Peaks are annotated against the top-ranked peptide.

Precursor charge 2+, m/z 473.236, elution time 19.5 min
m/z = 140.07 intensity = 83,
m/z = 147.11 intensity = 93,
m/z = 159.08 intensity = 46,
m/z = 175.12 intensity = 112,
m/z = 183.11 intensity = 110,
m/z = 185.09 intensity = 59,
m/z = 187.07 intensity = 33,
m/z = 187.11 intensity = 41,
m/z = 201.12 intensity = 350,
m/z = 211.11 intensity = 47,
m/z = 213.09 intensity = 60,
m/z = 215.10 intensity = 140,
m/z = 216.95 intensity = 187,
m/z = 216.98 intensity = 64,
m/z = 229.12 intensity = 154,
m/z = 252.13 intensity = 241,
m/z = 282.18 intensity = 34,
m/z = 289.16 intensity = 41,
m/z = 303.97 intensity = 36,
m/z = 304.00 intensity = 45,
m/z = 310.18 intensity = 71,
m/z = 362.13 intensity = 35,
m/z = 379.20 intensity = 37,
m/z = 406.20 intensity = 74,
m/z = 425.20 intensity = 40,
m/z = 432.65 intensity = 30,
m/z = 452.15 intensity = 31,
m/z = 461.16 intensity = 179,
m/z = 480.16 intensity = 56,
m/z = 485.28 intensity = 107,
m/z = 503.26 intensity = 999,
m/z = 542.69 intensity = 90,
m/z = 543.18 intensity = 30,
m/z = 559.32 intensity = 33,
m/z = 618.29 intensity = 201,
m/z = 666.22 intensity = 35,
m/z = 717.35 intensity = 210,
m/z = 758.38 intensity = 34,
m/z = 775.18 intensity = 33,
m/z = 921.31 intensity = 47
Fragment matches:
175.12: y(1)+
185.09: internal-PS
187.11: internal-VD-CO
201.12: a(2)+
211.11: b(2)-H2O+
213.09: internal-DP
215.10: internal-VD
229.12: b(2)+
252.13: y(5)++
310.18: b(3)-H2O+
406.20: y(4)+
425.20: b(4)-H2O+
503.26: y(5)+
618.29: y(6)+
717.35: y(7)+
Candidate sequences:
#1 EVVDPSSGR (firm, 99%)
Molecular formula: C38H64N12O16
Monoisotopic mass: 944.4563 Da
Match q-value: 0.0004
Residues whose order the peaks leave open: E1-V2, S6-G8

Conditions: organism=Bos taurus. Sample conditions: material: testes parenchyma. Protease used: trypsin. Tandem mass spectra were obtained on Q Exactive by means of HCD fragmentation.